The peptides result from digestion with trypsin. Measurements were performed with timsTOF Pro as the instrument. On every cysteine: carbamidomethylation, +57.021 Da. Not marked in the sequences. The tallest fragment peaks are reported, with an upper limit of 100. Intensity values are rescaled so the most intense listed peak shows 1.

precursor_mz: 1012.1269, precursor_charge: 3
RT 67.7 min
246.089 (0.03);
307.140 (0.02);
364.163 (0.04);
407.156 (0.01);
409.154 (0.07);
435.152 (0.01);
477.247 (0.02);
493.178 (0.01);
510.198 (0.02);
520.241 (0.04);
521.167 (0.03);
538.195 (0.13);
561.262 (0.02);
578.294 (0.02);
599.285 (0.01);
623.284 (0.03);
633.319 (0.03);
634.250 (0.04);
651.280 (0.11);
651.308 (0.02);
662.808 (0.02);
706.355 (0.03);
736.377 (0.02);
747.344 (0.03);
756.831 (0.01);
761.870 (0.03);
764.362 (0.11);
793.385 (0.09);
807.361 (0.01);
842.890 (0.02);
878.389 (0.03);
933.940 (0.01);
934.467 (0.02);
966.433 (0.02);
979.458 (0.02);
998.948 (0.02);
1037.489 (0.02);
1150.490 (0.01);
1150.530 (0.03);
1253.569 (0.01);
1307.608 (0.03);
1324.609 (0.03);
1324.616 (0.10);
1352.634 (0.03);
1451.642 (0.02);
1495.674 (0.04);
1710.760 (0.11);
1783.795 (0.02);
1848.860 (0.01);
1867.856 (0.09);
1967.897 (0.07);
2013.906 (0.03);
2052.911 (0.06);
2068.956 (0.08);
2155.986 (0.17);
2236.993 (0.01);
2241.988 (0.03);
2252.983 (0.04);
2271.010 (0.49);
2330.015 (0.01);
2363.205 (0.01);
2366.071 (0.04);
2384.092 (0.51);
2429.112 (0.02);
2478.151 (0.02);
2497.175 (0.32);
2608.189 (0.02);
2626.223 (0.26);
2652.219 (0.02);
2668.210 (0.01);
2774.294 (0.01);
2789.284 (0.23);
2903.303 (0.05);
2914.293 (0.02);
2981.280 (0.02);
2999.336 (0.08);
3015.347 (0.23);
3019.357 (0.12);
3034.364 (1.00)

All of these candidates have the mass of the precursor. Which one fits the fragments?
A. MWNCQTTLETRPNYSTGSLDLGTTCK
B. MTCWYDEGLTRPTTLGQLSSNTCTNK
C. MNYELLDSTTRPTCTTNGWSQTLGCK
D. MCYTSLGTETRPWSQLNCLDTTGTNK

MNYELLDSTTRPTCTTNGWSQTLGCK, choice C.

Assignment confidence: 99%
Matched peaks:
mz,ion
246.089,b2
307.140,y2
364.163,y3
407.156,int. NYE
409.154,b3
477.247,y4
510.198,a4
520.241,int. NYEL
521.167,b4-NH3
538.195,b4
561.262,y5-NH3
578.294,y5
623.284,a5
634.250,b5-NH3
651.280,b5
662.808,b11++
706.355,y6
747.344,b6-NH3
756.831,y13++
761.870,b13++
764.362,b6
793.385,y7
807.361,y14++
933.940,y16++
966.433,b8
979.458,y8
1150.490,b10-H2O
1150.530,y10
1307.608,b11-NH3
1324.616,b11
1352.634,y12
1710.760,y15
1783.795,b15
1848.860,y16-H2O
1967.897,y17
2068.956,y18
2155.986,y19
2241.988,b19
2252.983,y20-H2O
2271.010,y20
2366.071,y21-H2O
2384.092,y21
2497.175,y22
2608.189,y23-H2O
2626.223,y23
2789.284,y24
2903.303,y25
3034.364,precursor